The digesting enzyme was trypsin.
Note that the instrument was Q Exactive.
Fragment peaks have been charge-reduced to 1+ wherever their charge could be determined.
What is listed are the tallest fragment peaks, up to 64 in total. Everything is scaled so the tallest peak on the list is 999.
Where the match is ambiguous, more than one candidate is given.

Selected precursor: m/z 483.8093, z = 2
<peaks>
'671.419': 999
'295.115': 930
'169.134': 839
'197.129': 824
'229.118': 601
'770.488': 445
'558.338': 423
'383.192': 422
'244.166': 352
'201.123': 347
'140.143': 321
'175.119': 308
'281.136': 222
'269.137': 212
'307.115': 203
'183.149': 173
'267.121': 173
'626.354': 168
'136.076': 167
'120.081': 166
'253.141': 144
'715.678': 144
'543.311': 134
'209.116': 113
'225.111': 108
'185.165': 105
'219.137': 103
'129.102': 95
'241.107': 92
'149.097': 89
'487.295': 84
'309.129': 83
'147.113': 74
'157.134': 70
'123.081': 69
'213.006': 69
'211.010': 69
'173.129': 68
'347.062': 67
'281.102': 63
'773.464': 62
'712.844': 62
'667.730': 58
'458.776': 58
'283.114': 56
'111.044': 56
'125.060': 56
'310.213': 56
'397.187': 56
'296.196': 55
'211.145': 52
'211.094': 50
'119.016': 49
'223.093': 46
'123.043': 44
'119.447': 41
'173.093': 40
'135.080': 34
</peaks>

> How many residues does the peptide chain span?
Peptide length = 9 residues.

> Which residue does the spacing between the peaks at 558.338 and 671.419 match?
Gap of 113.081 observed, consistent with residue mass 113.084 for leucine or isoleucine (L/I).

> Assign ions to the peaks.
175.119: y1 +R; 487.295: y4 +QAI; 558.338: y5 +A; 671.419: y6 +L; 770.488: y7 +V; 197.129: b2 +VP; 296.196: b3 +V; 169.134: a2; 310.213: internal-PVL

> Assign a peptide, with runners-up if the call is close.
VPVLAQAIR
Confidence: 0.99
Competing matches: none

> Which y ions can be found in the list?
y1, y4, y5, y6 and y7.

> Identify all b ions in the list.
b2 and b3.